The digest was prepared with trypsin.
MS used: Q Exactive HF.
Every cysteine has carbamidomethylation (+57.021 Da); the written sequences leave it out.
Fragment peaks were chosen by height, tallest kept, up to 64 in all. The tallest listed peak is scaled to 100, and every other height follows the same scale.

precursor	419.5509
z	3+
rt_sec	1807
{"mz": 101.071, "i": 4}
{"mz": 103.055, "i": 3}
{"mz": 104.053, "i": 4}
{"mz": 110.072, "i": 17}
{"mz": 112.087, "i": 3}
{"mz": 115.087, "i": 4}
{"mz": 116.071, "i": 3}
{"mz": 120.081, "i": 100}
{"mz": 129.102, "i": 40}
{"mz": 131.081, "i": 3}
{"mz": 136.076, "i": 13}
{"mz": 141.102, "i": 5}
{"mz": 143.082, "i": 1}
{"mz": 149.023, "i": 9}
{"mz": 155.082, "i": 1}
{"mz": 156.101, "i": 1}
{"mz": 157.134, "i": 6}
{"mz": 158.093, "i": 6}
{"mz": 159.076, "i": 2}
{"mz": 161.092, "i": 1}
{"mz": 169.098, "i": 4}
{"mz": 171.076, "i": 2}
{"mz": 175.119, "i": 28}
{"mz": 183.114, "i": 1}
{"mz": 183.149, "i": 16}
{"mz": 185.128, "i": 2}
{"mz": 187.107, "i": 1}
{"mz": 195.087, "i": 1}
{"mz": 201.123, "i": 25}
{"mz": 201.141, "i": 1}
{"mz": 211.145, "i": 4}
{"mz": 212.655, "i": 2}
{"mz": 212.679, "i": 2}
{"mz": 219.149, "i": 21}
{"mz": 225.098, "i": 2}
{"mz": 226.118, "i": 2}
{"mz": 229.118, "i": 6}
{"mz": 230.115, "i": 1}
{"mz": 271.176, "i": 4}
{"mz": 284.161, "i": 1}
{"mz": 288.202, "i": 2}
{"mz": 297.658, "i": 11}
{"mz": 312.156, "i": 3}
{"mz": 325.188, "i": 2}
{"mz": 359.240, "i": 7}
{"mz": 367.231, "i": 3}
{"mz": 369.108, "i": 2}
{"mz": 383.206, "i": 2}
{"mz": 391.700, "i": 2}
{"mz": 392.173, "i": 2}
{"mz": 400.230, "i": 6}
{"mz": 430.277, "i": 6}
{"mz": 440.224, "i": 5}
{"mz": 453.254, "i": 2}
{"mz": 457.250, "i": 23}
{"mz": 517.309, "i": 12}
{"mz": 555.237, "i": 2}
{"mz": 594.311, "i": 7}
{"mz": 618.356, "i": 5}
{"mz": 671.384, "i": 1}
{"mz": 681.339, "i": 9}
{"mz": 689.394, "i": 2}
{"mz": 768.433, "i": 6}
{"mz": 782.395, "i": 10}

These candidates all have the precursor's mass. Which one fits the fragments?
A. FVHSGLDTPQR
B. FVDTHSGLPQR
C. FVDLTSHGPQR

Choose C, FVDLTSHGPQR. Ion matches (b and y): 2 for A, 2 for B and 8 for C.

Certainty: firm, 99%
Annotated peaks:
| m/z | ion |
|---|---|
| 101.071 | Imm-Q |
| 110.072 | Imm-H |
| 112.087 | Imm-R-NH3 |
| 120.081 | Imm-F |
| 155.082 | int GP |
| 158.093 | y1-NH3 |
| 175.119 | y1 |
| 195.087 | int HG |
| 201.123 | int DL-CO |
| 219.149 | a2 |
| 225.098 | int SH |
| 226.118 | int PQ |
| 229.118 | int DL |
| 297.658 | y5(2+) |
| 383.206 | y3-NH3 |
| 391.700 | y7(2+) |
| 400.230 | y3 |
| 440.224 | y4-NH3 |
| 457.250 | y4 |
| 594.311 | y5 |
| 681.339 | y6 |
| 782.395 | y7 |